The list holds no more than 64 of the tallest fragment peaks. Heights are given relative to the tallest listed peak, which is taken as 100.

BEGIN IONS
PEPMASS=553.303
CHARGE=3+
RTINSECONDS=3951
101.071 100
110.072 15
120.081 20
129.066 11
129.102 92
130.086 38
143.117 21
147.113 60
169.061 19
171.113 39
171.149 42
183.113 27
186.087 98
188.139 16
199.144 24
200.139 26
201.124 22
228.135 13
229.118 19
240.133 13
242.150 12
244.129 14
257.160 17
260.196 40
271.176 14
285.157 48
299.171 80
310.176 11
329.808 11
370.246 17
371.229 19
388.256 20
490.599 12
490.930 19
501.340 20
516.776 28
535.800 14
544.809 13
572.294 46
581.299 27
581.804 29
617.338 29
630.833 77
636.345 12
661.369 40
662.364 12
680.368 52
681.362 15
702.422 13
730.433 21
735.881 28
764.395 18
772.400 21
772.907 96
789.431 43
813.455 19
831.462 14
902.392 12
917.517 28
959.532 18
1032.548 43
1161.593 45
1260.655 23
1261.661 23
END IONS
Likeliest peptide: LGQVVEDKQC(+57.02)IQLK
Reliability: confident, 99%
Could also be: none
Mods: carbamidomethylation on C10
Matched intensity: 81%
Bonds covered: 13 of 13
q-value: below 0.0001
Neutral mass: 1656.887 Da
Order taken from the database: none
Assignments:
y1	147.11
y2	260.20
y3	388.26
y4	501.34
y5	661.37
y6	789.43
y7	917.52
y8	1032.55
y8^2	516.78
y9	1161.59
y9^2	581.30
y10	1260.66
y10^2	630.83
y11^2	680.37
y13^2	772.91
b2	171.11
b3	299.17
y1-H2O	129.10
y1-NH3	130.09
y3-H2O	370.25
y3-NH3	371.23
y6-NH3	772.40
y9-H2O^2	572.29
y12-NH3^2	735.88
y13-NH3^2	764.40
a2	143.12
a3	271.18
int VV-CO	171.15
int GQ	186.09
int VV	199.14
int QV-CO	200.14
int VE-CO	201.12
int QV	228.14
int VE	229.12
int IQ	242.15
int DK	244.13
int KQ	257.16
int GQV	285.16
Q immonium	101.07
y9^2 13C	581.80
y10 13C	1261.66

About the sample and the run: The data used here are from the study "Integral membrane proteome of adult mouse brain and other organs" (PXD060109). Sample organism: Mus musculus. Recorded for this sample: genotype: wild type; material: forebrain; extract: integral membrane fraction (carbonate-extracted); time: adult. The digestion used trypsin.